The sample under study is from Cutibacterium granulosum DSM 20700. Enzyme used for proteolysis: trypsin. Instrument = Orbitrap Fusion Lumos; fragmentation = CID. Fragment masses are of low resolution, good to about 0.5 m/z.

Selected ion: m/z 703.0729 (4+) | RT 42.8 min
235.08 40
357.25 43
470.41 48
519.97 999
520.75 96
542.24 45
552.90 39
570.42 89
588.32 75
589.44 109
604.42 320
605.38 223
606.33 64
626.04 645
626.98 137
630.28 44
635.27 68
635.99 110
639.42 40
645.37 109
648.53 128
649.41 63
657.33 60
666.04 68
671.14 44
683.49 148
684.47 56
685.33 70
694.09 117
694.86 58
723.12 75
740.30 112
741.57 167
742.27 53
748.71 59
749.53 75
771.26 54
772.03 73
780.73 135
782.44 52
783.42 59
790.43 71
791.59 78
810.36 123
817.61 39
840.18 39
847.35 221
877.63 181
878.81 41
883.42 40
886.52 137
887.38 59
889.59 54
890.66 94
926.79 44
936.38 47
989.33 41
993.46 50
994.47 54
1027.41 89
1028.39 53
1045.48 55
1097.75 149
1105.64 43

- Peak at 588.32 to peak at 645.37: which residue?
  That is a gap of 57.05, so it matches glycine (G) (residue mass 57.02).

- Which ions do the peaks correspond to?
  y5 at 542.24 | y9^2 at 519.97 | y11^2 at 626.04 | y12^2 at 683.49 | y14^2 at 817.61 | y20^3 at 741.57 | b5 at 588.32 | b6 at 645.37 | b10 at 1045.48 | b12^2 at 657.33 | b14^2 at 780.73 | b16^2 at 886.52 | b10-H2O at 1027.41 | b12-H2O^2 at 648.53 | b16-H2O^2 at 877.63 | b10-H2O+i at 1028.39

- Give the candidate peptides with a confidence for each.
  EYTGHGIGTEMHMDPDVPNWGRPGR - 99%

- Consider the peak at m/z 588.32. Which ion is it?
  The ion b5 gives the peak at m/z 588.32; it corresponds to the first 5 residues (EYTGH), charge 1+.